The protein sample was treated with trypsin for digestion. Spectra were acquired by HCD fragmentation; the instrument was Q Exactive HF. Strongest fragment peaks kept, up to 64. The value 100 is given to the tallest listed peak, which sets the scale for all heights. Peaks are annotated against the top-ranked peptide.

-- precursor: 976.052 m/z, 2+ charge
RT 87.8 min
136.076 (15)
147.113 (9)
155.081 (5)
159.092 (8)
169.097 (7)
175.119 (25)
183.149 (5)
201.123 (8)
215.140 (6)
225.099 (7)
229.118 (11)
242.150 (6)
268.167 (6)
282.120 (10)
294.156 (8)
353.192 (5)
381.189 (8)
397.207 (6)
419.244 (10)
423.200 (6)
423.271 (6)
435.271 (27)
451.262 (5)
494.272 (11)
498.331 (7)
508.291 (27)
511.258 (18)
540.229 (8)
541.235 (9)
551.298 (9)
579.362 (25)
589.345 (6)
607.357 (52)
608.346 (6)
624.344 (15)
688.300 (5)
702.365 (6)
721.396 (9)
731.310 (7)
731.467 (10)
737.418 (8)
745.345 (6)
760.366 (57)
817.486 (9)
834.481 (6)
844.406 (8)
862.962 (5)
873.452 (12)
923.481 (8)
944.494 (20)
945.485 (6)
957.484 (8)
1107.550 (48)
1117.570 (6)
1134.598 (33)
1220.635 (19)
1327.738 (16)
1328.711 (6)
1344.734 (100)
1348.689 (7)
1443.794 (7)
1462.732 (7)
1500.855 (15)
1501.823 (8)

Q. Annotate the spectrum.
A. y(11)+ (1344.734); b(6)+ (607.357); y(9)+ (1134.598); b(5)+ (508.291); a(6)+ (579.362); y(4)+ (511.258); b(12)+ (1327.738); y(5)+ (624.344); imm(Y) (136.076); int. SHG (282.120); b(8)+ (817.486); y(1)+ (147.113); int. SHGV (381.189); imm(W) (159.092); int. HGV (294.156); y(7)+ (923.481); int. LS (201.123); y(6)+ (737.418); y(12)+ (1443.794); int. SH (225.099); b(6)-H2O+ (589.345); y(3)+ (397.207); a(4)+ (423.271); y(9)-NH3+ (1117.570); b(4)+ (451.262); y(15)++ (862.962)

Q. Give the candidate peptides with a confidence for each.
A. LLSHGVPLPNWLINSYK - very high

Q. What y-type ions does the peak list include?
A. y1, y3, y4, y5, y6, y7, y9, y11, y12 and y15.

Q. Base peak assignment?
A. mz=1344.734; ion=y(11)+; description=the last 11 residues (PLPNWLINSYK), charge 1+

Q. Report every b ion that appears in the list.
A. b4, b5, b6, b8 and b12.